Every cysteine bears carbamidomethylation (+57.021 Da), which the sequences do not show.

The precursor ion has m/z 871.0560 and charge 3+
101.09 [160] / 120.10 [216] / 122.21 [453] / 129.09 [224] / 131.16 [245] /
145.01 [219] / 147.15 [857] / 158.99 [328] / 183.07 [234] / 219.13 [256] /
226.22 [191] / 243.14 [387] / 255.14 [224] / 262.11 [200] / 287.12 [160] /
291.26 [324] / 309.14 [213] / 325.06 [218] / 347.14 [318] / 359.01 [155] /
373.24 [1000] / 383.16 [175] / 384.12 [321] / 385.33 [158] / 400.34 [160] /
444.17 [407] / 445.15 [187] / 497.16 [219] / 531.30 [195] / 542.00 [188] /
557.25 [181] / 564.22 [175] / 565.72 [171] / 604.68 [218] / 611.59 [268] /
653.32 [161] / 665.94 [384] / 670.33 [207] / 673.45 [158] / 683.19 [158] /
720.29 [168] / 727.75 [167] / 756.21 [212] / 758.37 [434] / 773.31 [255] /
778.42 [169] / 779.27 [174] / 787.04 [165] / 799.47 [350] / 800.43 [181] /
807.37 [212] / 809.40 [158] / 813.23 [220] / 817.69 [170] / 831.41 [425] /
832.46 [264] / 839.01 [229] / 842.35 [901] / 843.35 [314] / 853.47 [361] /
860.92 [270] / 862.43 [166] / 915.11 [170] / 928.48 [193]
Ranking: {"SAQNFDDNFNENGTEEGGKIAPEK": 0.90}
Modifications: none
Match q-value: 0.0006
Protein match: DnaJ homolog subfamily C member 21 (Dnajc21, E9Q8D0)
Taxon: Mus musculus
Interpreted peaks:
147.15 → y1
373.24 → y3
444.17 → y4
557.25 → y5
799.47 → y8
928.48 → y9
787.04 → y15 2+
158.99 → b2
287.12 → b3
727.75 → b13 2+
129.09 → y1-H2O
383.16 → b4-H2O
384.12 → b4-NH3
131.16 → a2
842.35 → b15 2+ or y23 3+
120.10 → imm. F
800.43 → y8 iso1

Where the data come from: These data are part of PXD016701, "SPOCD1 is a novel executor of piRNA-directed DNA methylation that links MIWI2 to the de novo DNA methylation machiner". The sample was sourced from Mus musculus. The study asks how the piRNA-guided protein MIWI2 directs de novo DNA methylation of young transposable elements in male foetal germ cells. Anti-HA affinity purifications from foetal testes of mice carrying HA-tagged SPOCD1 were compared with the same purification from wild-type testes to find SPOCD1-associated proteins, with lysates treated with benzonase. The sample: material: foetal testis; time: embryonic day 16.5; genotype: wild type; treatment: benzonase; extract: anti-HA immunoprecipitation. The digestion used trypsin. The fragmentation method was HCD, and the measurements were made on Orbitrap Fusion Lumos. MS2 resolution: low (0.5 m/z tolerance).